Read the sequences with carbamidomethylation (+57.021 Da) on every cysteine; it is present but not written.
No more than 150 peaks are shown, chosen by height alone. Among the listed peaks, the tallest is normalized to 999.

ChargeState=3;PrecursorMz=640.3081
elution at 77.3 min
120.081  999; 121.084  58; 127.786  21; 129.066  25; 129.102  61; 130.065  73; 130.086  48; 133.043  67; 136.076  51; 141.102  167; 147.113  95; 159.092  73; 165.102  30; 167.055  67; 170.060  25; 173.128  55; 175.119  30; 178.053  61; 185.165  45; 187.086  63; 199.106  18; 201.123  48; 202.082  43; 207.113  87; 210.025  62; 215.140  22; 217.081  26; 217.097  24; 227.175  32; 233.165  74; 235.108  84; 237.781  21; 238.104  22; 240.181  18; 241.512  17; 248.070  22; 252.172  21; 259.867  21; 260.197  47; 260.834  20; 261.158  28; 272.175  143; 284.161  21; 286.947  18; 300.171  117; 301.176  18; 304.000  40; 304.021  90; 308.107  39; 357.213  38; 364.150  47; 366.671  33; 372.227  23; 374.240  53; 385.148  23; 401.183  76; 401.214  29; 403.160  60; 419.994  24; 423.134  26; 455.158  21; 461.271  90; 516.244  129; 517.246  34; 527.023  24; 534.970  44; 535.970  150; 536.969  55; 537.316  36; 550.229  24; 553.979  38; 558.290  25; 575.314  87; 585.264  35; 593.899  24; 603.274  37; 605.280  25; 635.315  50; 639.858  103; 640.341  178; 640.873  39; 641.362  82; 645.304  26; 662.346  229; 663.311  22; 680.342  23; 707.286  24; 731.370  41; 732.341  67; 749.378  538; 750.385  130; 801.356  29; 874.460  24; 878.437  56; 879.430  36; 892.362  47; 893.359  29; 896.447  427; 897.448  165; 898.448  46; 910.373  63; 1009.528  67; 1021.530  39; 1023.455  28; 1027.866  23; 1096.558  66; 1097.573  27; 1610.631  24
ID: LWTDFCSLFSSNSNLK (secure)
PTMs: only the fixed ones
Elemental formula: C86H127N21O27S
Theoretical neutral mass: 1917.8931 Da
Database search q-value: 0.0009
Protein match: NACHT, LRR and PYD domains-containing protein 7 (NLRP7, Q8WX94)
Location: 663-678
Species: Homo sapiens
Neutral mass: 1917.902 Da
Order taken from the database: L1-W2
Assignments: imm(F) 120.08; y7 749.38; y8 896.45; y6 662.35; y8 13C 897.45; a2 272.18; y7 13C 750.39; b4 516.24; b2 300.17; y1 147.11; y4 461.27; internal-FS-CO 207.11; y5 575.31; internal-FS 235.11; internal-LF-CO 233.17; imm(W) 159.09; y9 1009.53; imm(C(cam)) 133.04; y10 1096.56; b7 910.37; y1-H2O 129.10; internal-WTD 403.16; imm(F) 13C 121.08; y8-H2O 878.44; internal-SL-CO 173.13; y3 374.24; a5 635.32; y1-NH3 130.09; internal-SL 201.12; internal-TDF 364.15; b7-H2O 892.36; y2 260.20; y8 13C2 898.45; internal-SN 202.08; y7-H2O 731.37; internal-FC 308.11; y3-NH3 357.21; b4 13C 517.25; b3 401.21; b7-H2O 13C 893.36; b8 1023.46; internal-LF 261.16; internal-TD 217.08; internal-DFC 423.13; b5-H2O 645.30; y5-NH3 558.29; internal-FS-H2O 217.10; internal-WTDF 550.23; internal-WTD-H2O 385.15; b5 663.31; internal-CS 248.07; b2 13C 301.18

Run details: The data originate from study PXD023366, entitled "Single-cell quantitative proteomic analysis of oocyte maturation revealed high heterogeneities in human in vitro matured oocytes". The sample is from Homo sapiens. Conditions of this sample: material: oocyte (single cell); time: metaphase II; treatment: in vitro maturation. Digestion: trypsin. Instrument used: Q Exactive HF. Fragmentation used: HCD.